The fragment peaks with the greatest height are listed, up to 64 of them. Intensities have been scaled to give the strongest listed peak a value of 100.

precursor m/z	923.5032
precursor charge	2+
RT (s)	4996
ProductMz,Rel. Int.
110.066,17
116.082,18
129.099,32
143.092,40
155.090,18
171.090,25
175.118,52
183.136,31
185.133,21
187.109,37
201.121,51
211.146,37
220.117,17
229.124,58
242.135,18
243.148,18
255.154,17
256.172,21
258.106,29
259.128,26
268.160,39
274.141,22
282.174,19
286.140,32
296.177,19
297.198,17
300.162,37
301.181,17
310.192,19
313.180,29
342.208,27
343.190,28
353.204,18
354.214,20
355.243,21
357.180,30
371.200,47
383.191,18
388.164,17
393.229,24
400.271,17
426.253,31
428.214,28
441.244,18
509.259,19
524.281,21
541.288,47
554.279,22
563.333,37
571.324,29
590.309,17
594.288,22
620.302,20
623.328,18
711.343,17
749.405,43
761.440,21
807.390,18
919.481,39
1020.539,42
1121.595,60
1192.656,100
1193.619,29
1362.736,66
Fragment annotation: 175.118: y1 | 274.141: internal-ATT | 286.140: internal-DLG | 357.180: internal-GIGE | 393.229: y3 | 541.288: b6 | 563.333: y5 | 749.405: y7 | 1020.539: y10 | 1121.595: y11 | 1192.656: y12 | 1362.736: y14
Proposed sequence: AALDLGIATTGIGEAVFAR
ID confidence: almost certain, 99%
Modifications: none
Theoretical neutral mass: 1844.9996 Da
Cleavages seen: 9 of 18
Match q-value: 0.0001
Source protein: 6-phosphogluconate dehydrogenase, decarboxylating (Cgl1452, Q8NQI2)

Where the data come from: The sample analysed here came from Corynebacterium glutamicum ATCC 13032. Experimental condition: strain: ATCC 13032; genotype: wild type; material: cells; medium: glucose minimal medium; time: late exponential phase; treatment: regular iron; dose: 36 µM iron. The protease here was trypsin. Note that the instrument was TripleTOF 6600.